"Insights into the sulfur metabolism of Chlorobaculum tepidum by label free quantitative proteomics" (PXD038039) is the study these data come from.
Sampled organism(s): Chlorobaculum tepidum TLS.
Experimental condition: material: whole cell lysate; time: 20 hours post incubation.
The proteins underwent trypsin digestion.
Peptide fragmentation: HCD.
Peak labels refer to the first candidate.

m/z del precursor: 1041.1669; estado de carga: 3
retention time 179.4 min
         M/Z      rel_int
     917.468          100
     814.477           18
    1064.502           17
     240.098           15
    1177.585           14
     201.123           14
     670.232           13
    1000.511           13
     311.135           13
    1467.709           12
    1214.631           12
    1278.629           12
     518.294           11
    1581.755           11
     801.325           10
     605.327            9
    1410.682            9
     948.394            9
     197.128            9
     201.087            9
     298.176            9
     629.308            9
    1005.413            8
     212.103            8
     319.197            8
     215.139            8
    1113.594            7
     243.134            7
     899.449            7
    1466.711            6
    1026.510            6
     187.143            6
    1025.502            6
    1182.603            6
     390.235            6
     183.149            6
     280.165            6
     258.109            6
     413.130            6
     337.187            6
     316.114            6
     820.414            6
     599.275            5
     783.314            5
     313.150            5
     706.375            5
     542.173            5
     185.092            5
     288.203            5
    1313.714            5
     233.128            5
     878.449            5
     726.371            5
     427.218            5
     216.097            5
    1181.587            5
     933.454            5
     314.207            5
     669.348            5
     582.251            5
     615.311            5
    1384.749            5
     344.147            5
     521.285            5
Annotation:
mz,ion
187.14,internal LT-CO
197.13,internal LT-H2O
201.09,internal AE
201.12,y2-NH3
212.10,internal PN
215.14,internal LT
216.10,internal NT
240.10,b2-H2O
243.13,internal EI
258.11,b2
280.17,internal PLS-H2O
298.18,internal PLS
311.14,b3-H2O
313.15,internal PNT
316.11,internal AED
319.20,y3
344.15,internal DDL
390.24,y4
427.22,internal PLSE
518.29,y6
605.33,y7
669.35,internal PLSEIE
670.23,b6-H2O
706.38,y8
783.31,b7-H2O
801.33,b7
820.41,y9
899.45,y10-H2O
917.47,y10
948.39,b8
1000.51,y11-CH4SO
1005.41,b9
1064.50,y11
1113.59,y12-CH4SO
1177.59,y12
1214.63,y13-CH4SO
1278.63,y13
1384.75,y15-CH4SO
Peptide candidates:
* EQAEDDLFGPLSEIEGLTLM[Oxidation]PNTSGAATAK (probable)
PTMs: oxidation on M20
Theoretical neutral mass: 3120.4809 Da
Precursor error: -0.6 ppm
Intensity explained: 71%
Bonds covered: 14 of 29
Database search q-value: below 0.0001
Protein match: Thiazole synthase (thiG, Q8KEJ1)
Protein positions: 50-79
Protein's organism: Chlorobaculum tepidum
Residues whose order the peaks leave open: E1-Q2, A3-L7, P10-L17, G25-A26, T28-K30
Further peaks fit a co-eluting peptide: TVLWNGPMGVFEIDQFAR [z=2] - b3 314.21, y4 521.29, y8 1025.50, y10 1181.59, y13 1466.71